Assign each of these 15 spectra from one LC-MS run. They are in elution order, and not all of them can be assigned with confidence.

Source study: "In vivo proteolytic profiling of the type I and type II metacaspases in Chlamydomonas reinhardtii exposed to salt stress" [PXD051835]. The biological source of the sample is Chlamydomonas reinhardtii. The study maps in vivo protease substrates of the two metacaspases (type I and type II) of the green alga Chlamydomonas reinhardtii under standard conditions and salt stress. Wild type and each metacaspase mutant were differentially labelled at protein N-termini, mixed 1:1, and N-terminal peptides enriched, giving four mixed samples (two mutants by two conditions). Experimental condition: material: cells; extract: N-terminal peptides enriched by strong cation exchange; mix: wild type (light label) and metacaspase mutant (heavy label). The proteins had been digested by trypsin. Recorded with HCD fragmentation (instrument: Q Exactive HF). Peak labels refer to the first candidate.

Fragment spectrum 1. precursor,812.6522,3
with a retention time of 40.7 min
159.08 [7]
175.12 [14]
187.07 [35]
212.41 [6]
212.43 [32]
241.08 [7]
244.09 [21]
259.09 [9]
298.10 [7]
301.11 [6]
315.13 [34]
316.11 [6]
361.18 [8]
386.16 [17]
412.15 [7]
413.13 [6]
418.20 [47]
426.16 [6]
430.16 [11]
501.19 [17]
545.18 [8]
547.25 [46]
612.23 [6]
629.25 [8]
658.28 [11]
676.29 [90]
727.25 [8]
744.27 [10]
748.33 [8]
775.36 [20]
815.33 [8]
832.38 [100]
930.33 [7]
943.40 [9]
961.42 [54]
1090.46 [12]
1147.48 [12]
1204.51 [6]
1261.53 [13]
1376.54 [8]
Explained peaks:
y1 175.12
y3 361.18
y4 418.20
y5 547.25
y6 676.29
y7 775.36
y8 832.38
y9 961.42
y10 1090.46
y11 1147.48
y12 1204.51
y13 1261.53
y14 1376.54
b2 187.07
b3 315.13
b4 386.16
b5 501.19
b6 629.25
b7 744.27
y6-H2O 658.28
y9-H2O 943.40
b3-NH3 298.10
b6-NH3 612.23
b7-NH3 727.25
a2 159.08
int(EE-H2O) 241.08
int(DQ) 244.09
int(EE) 259.09
int(GGGE) 301.11
int(ADE) 316.11
int(DQAD) 430.16
Proposed sequence: ADQADQDADEDGGGEEGVEEGGER as its M+1 isotope
Chance of being right: 0.99

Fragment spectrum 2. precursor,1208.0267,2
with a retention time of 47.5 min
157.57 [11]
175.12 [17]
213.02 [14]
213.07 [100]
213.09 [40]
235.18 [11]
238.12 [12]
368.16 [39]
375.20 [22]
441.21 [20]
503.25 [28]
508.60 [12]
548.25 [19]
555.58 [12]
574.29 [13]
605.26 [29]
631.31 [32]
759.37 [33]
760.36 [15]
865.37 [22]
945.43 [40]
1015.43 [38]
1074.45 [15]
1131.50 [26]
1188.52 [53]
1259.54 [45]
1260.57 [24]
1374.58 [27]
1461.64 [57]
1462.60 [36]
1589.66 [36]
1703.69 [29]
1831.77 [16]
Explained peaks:
y1 175.12
y3 375.20
y5 503.25
y6 574.29
y7 631.31
y9 759.37
y11 945.43
y13 1131.50
y14 1188.52
y15 1259.54
y16 1374.58
y17 1461.64
y19 1589.66
y20 1703.69
y22 1831.77
y24²⁺ 1015.43
b3-NH3 368.16
b9-NH3 865.37
int(PTGAN) 441.21
Proposed sequence: QQQPTGANGASDAGGEGEGAGAGAAER as its M+1 isotope
Chance of being right: 0.65
Could also be: Q[+0.9840]QQPTGANGASDAGGEGEGAGAGAAER (confidence 0.25); QQ[+0.9840]QPTGANGASDAGGEGEGAGAGAAER (confidence 0.05)
A deamidated peptide is hard to tell from a heavier isotope of the unmodified one.

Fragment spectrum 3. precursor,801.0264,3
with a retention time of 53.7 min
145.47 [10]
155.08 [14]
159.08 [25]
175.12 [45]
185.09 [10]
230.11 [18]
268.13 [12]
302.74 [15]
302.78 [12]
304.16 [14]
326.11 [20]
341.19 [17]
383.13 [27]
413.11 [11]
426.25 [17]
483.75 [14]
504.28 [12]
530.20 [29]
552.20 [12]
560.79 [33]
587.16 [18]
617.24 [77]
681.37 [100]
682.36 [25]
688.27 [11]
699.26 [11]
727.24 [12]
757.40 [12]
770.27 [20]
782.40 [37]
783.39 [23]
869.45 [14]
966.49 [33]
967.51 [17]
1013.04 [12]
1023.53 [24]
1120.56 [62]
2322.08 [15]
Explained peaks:
y1 175.12
y4 426.25
y7 681.37
y7²⁺ 341.19
y9 869.45
y10 966.49
y10²⁺ 483.75
y11 1023.53
y12 1120.56
y12²⁺ 560.79
b2 159.08
b3 230.11
int(PG) 155.08
int(SP) 185.09
Proposed sequence: SAASGDATDSESNSPGPSTPSAPGPR as its M+1 isotope
Chance of being right: 0.85

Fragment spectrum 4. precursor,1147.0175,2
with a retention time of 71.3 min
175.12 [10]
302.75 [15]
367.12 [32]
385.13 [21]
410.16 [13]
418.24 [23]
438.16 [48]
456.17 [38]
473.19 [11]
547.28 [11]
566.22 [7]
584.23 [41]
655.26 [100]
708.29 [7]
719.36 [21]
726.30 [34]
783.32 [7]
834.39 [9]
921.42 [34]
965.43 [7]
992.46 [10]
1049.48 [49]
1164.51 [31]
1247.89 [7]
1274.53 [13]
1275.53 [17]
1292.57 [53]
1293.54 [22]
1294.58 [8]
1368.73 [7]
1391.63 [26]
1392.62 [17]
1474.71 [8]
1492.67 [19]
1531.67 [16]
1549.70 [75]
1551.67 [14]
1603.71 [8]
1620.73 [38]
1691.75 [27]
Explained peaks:
y1 175.12
y4 418.24
y5 547.28
y7 719.36
y8 834.39
y9 921.42
y10 992.46
y11 1049.48
y12 1164.51
y13 1292.57
y14 1391.63
y15 1492.67
y16 1549.70
y17 1620.73
y18 1691.75
b5 473.19
y13-H2O 1274.53
y13-NH3 1275.53
y16-H2O 1531.67
y17-NH3 1603.71
b4-NH3 385.13
b5-NH3 456.17
b6-NH3 584.23
b7-NH3 655.26
b8-NH3 726.30
b9-NH3 783.32
Proposed sequence: QADSAQAAGTVQDGASDTAESGVR as its M+1 isotope
Chance of being right: 0.95

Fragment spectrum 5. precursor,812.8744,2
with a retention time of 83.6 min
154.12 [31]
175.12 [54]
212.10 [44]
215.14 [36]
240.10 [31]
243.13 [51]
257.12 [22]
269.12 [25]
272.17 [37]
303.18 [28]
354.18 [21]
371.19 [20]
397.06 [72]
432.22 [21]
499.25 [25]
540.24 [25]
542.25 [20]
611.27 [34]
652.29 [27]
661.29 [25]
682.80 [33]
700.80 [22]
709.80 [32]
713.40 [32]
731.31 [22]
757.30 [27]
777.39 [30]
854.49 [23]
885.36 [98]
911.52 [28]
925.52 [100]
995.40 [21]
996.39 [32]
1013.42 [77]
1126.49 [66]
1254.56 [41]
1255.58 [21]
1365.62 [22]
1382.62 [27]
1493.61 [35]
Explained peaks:
y8 757.30
y10 885.36
y11 1013.42
y12 1126.49
y13 1254.56
y14 1382.62
b2 243.13
b3 371.19
b4 499.25
y11-H2O 995.40
y11-NH3 996.39
a2 215.14
int(QGA) 257.12
Proposed sequence: LEQQLQGASGSGGEEL and a sodium ion in place of a proton (+21.982 Da), position not fixed by the fragments
Chance of being right: 0.40

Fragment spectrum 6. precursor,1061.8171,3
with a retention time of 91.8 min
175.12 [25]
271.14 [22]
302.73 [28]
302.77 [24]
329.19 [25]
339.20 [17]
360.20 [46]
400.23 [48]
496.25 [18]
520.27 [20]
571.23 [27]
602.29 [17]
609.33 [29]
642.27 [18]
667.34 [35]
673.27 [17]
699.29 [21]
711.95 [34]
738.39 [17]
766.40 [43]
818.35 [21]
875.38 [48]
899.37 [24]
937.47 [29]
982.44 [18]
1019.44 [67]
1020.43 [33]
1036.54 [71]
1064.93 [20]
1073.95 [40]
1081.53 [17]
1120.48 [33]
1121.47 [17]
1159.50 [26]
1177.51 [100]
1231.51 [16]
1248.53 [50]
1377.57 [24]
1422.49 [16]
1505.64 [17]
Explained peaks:
y1 175.12
y3 329.19
y4 400.23
y6 602.29
y8 818.35
y9 875.38
y11 1019.44
y12 1120.48
y13 1177.51
y14 1248.53
y15 1377.57
y17 1505.64
y24²⁺ 1073.95
b3 271.14
b6 496.25
b7 609.33
b10 937.47
b11 1036.54
y13-H2O 1159.50
y14-NH3 1231.51
y24-H2O²⁺ 1064.93
int(PGAL) 339.20
int(PEASGE) 571.23
Proposed sequence: AAQPGALQAEVPEASGEAGAEAGTGSGSESDAGPR as its M+1 isotope
Chance of being right: 0.99

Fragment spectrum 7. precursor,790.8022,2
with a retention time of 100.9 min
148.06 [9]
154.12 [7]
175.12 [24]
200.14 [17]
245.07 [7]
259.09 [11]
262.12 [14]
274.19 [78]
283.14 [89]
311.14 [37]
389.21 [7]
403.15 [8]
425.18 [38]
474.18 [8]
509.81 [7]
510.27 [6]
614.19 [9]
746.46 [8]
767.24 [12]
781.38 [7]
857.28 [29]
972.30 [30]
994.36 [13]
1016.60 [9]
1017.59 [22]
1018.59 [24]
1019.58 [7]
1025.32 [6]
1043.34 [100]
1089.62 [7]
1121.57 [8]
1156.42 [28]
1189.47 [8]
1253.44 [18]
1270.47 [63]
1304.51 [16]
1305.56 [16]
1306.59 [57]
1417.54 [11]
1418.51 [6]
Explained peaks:
y1 148.06
y5 614.19
y7 857.28
y8 972.30
y9 1043.34
y10 1156.42
y11 1270.47
y12 1417.54
b2 311.14
b3 425.18
b11 1304.51
y2-H2O 259.09
y9-H2O 1025.32
y11-NH3 1253.44
a2 283.14
int(FN) 262.12
Proposed sequence: YFNIADNEAEDEE with a sodium ion in place of a proton (+21.982 Da) (unlocalised)
Chance of being right: 0.90

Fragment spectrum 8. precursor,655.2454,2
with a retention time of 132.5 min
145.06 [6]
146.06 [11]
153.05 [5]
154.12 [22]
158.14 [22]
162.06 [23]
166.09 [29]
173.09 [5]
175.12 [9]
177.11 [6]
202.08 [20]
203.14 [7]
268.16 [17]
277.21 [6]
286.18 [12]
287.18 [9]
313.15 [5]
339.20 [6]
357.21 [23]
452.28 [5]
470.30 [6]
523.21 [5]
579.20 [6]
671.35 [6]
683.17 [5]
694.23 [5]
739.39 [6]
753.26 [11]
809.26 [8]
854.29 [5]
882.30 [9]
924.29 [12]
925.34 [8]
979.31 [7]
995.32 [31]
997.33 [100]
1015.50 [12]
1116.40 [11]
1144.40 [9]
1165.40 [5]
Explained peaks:
y1 166.09
y2 313.15
y7 924.29
y8 995.32
b2 145.06
b3 202.08
b6 523.21
b8 753.26
b9 882.30
b10 997.33
b11 1144.40
b10-H2O 979.31
a11 1116.40
Proposed sequence: SGGLADDDEDFF and a sodium ion in place of a proton (+21.982 Da), position not fixed by the fragments
Chance of being right: 0.90

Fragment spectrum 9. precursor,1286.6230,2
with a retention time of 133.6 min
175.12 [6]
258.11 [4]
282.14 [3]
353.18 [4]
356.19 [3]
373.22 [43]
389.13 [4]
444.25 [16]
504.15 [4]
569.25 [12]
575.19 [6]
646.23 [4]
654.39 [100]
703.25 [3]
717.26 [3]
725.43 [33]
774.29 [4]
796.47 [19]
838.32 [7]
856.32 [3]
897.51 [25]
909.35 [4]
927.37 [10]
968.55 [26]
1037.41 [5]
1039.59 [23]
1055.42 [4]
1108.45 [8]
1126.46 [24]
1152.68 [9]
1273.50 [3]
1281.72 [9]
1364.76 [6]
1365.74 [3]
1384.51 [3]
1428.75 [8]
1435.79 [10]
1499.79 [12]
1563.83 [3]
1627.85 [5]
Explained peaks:
y1 175.12
y3 373.22
y4 444.25
y6 654.39
y7 725.43
y8 796.47
y9 897.51
y10 968.55
y11 1039.59
y12 1152.68
y13 1281.72
y14 1428.75
y15 1499.79
y16 1627.85
y3-NH3 356.19
y14-CH4SO 1364.76
y15-CH4SO 1435.79
b3-NH3 282.14
b4-NH3 353.18
b6-NH3 569.25
b9-NH3 856.32
b10-NH3 927.37
b11-NH3 1055.42
b12-NH3 1126.46
b13-NH3 1273.50
int(AAD) 258.11
int(DTGD) 389.13
Proposed sequence: QVAADTGDDAQAM[+15.9949]ELAATAAPLAPTR as its M+1 isotope
Chance of being right: 0.95
Could also be: Q[+0.9840]VAADTGDDAQAM[+15.9949]ELAATAAPLAPTR (confidence 0.05)
A deamidated peptide is hard to tell from a heavier isotope of the unmodified one.

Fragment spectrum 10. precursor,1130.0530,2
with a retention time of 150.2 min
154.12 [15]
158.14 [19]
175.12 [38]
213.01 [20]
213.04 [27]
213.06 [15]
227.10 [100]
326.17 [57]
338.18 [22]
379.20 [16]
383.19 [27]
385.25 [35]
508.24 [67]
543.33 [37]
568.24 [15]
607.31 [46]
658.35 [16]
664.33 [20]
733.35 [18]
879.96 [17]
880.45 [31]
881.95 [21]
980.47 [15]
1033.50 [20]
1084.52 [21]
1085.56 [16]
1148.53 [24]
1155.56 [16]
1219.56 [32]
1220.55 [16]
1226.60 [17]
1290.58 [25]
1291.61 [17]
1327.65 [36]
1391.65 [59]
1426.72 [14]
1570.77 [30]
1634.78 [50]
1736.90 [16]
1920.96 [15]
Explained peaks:
y1 175.12
y3 385.25
y5 543.33
y6 658.35
y9 1033.50
y10 1148.53
y11 1219.56
y12 1290.58
y13 1391.65
y16 1634.78
y19²⁺ 980.47
y11-CH4SO 1155.56
y12-CH4SO 1226.60
y13-CH4SO 1327.65
y14-CH4SO 1426.72
y16-CH4SO 1570.77
b4-NH3 379.20
b5-NH3 508.24
b6-NH3 607.31
b7-NH3 664.33
int(PE) 227.10
int(PEV) 326.17
int(PEVG) 383.19
Proposed sequence: QGLPEVGSVTAADIM[+15.9949]DDGTPIR as its M+1 isotope
Chance of being right: 0.98

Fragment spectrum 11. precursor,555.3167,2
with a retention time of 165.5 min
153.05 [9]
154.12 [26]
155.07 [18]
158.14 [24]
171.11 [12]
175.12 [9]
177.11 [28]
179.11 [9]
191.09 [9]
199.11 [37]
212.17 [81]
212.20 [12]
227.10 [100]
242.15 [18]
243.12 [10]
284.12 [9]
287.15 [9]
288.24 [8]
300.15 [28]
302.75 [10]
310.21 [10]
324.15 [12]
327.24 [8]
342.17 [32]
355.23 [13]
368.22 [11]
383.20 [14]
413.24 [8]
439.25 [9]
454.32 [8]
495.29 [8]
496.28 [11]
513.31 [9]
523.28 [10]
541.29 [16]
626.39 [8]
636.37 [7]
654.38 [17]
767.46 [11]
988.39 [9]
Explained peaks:
y3 342.17
b2 171.11
b3 300.15
b4 413.24
b6 541.29
b7 654.38
b8 767.46
y2-H2O 227.10
y3-H2O 324.15
b6-H2O 523.28
b7-H2O 636.37
a7 626.39
int(LAG) 242.15
int(LAGL) 355.23
Proposed sequence: LGELAGLLPEP as its M+1 isotope
Chance of being right: 0.99

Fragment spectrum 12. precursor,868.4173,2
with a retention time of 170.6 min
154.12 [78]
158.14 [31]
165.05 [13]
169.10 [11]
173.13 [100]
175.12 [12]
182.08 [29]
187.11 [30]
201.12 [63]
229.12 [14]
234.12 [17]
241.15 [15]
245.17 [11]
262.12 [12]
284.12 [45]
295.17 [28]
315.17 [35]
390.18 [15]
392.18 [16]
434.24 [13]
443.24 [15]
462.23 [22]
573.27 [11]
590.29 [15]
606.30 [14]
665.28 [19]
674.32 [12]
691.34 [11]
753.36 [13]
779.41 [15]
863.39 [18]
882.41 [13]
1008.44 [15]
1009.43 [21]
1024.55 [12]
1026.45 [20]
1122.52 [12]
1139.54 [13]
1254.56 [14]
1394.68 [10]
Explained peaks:
y1 182.08
y2 295.17
b2 201.12
b3 315.17
b4 462.23
b5 590.29
b6 691.34
b8 863.39
b9 1026.45
b10 1139.54
b11 1254.56
b5-NH3 573.27
b6-NH3 674.32
b9-H2O 1008.44
b9-NH3 1009.43
b10-NH3 1122.52
a2 173.13
a4 434.24
int(VS-H2O) 169.10
int(VS) 187.11
int(LD) 229.12
int(NF-CO) 234.12
int(NF) 262.12
int(NFQ) 390.18
int(DYL) 392.18
Proposed sequence: SLNFQTGDYLDVSIY as its M+1 isotope
Chance of being right: 0.99

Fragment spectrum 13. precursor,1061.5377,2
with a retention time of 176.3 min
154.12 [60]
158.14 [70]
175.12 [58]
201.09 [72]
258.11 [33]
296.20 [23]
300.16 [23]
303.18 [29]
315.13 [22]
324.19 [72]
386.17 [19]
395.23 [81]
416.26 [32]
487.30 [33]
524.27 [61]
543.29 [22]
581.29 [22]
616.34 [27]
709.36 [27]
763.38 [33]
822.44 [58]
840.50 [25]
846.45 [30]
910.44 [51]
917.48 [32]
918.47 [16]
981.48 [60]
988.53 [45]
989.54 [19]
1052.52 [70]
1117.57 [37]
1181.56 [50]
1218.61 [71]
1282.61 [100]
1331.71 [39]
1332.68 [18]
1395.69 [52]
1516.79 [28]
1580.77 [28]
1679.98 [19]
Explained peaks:
y1 175.12
y2 303.18
y3 416.26
y4 487.30
y5 616.34
y6 763.38
y7 910.44
y8 981.48
y9 1052.52
y10 1181.56
y11 1282.61
y12 1395.69
y14 1580.77
y7-CH4SO 846.45
y8-CH4SO 917.48
y9-CH4SO 988.53
y10-CH4SO 1117.57
y11-CH4SO 1218.61
b3-NH3 324.19
b4-NH3 395.23
b5-NH3 524.27
b6-NH3 581.29
b8-NH3 822.44
int(AE) 201.09
int(AEG) 258.11
int(VAE) 300.16
int(EGQ) 315.13
int(AEGQ) 386.17
Proposed sequence: QLVAEGQLTEAAFM[+15.9949]EALQR as its M+1 isotope
Chance of being right: 0.95

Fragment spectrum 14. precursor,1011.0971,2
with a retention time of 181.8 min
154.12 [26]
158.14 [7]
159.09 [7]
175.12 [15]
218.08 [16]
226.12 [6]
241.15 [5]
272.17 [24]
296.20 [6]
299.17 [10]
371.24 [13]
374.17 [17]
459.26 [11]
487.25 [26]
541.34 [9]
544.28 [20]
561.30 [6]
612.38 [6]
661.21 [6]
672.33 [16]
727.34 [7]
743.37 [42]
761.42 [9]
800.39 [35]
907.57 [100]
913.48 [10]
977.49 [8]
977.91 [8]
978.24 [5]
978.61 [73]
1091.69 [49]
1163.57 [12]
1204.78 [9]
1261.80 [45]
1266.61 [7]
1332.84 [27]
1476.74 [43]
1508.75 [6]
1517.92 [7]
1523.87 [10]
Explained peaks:
y1 175.12
y2 272.17
y3 371.24
y5 541.34
y6 612.38
y8 907.57
y9 978.61
y10 1091.69
y11 1204.78
y12 1261.80
y13 1332.84
y15 1517.92
b5 561.30
b3-NH3 374.17
b4-NH3 487.25
b5-NH3 544.28
b6-NH3 672.33
b7-NH3 743.37
b8-NH3 800.39
b9-NH3 913.48
int(PK[+70.0419]) 296.20
int(LGQ) 299.17
Proposed sequence: QVYLGQAGLLAPK[+70.0419]AGIVPR
Chance of being right: 0.90

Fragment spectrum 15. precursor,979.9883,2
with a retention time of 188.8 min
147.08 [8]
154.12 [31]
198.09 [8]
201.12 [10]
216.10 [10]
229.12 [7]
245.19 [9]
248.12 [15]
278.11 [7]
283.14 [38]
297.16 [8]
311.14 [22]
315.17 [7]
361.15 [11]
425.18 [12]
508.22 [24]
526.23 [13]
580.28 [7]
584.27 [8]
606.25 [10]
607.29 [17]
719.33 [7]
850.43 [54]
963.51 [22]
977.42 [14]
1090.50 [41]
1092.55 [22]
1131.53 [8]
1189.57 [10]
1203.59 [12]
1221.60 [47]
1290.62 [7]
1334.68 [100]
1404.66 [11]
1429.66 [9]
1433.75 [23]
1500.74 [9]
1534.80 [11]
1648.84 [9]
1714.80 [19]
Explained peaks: none made
Proposed sequence: not identified